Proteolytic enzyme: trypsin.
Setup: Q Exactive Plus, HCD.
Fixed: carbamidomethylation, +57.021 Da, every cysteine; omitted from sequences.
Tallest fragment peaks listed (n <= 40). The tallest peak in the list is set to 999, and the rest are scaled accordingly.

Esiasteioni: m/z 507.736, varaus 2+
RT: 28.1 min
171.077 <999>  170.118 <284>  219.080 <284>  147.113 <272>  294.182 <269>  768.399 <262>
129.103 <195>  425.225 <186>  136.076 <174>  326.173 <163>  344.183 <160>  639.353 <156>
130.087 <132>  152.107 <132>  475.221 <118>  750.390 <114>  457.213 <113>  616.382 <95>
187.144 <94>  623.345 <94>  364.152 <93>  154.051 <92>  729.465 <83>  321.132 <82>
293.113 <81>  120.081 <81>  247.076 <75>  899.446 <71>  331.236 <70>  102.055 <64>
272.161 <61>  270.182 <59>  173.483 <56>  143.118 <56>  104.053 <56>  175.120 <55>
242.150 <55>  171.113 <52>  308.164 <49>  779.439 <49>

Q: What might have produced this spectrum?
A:
- DMEK[hydroxyisobutyryl]MFK: 0.90

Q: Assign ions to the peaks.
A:
imm E	102.055
imm M	104.053
imm F	120.081
y1-H2O	129.103
y1-NH3	130.087
y1	147.113
a2	219.080
b2	247.076
y2	294.182
y3	425.225
int MEK[hydroxyisobutyryl]-H2O	457.213
int MEK[hydroxyisobutyryl]	475.221
y4	639.353
y5-H2O	750.390
y5	768.399
y6	899.446

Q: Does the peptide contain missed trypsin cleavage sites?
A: None.